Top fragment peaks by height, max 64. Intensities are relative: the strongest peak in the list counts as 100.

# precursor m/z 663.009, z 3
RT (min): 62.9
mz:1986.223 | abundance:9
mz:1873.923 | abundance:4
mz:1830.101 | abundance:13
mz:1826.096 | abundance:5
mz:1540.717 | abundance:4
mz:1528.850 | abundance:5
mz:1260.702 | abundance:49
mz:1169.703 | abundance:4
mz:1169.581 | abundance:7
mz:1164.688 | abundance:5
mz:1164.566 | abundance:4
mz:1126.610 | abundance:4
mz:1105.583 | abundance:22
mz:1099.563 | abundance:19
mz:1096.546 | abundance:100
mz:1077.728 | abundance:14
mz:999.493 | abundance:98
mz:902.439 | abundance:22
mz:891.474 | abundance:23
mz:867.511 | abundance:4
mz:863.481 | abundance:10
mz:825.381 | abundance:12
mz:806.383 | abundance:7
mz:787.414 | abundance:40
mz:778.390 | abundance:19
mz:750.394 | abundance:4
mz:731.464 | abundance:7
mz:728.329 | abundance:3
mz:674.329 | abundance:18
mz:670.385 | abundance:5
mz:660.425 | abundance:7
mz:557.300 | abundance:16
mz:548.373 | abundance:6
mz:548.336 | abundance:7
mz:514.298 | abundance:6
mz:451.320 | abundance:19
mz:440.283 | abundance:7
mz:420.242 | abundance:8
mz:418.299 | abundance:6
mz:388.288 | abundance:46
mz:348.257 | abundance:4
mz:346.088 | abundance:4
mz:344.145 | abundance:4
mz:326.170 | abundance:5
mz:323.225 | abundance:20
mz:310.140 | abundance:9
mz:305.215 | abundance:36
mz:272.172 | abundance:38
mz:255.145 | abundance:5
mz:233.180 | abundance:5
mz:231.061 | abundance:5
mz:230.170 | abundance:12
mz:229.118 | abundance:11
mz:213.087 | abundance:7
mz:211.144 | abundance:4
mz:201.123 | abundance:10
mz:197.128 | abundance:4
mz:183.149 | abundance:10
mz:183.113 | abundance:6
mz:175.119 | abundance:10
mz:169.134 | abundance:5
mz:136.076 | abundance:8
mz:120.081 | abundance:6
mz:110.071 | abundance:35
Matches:
1. LDDDK[TMTpro]PPDIC[Carbamidomethyl]LEPR (0.99)
Calculated monoisotopic mass: 1986.0053 Da
Explained intensity: 54%
Protein: PHD finger protein 24 (Phf24, A0A8I6GMB9)
Position in protein: 111-124
Species: Rattus norvegicus
Stretches of unproven order: L11-E12
Peak identities: y1 = 175.12, a2 = 201.12, internal PD = 213.09, b2 = 229.12, internal DD = 231.06, y2-NH3 = 255.15, y2 = 272.17, whole tag = 305.22, internal PPD = 310.14, internal PDI = 326.17, b3 = 344.15, internal DDD = 346.09, y4 = 514.30, internal DK[TMTpro] = 548.34, y5 = 674.33, internal PDIC[Carbamidomethyl]LE = 728.33, internal DDDK[TMTpro] = 778.39, y6 = 787.41, a5 = 863.48, b5 = 891.47, y7 = 902.44, y8 = 999.49, y9 = 1096.55, y10 = 1528.85, y13 = 1873.92

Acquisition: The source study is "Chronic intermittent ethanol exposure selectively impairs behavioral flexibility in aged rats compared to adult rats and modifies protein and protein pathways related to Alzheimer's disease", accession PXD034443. Origin (species): Rattus norvegicus. Conditions of this sample: material: hippocampus; time: young adult (8 weeks old at start); tmt mix: ethanol gavage and water gavage rats; fraction: 6. Protease for the digest: trypsin. Instrument = Q Exactive HF.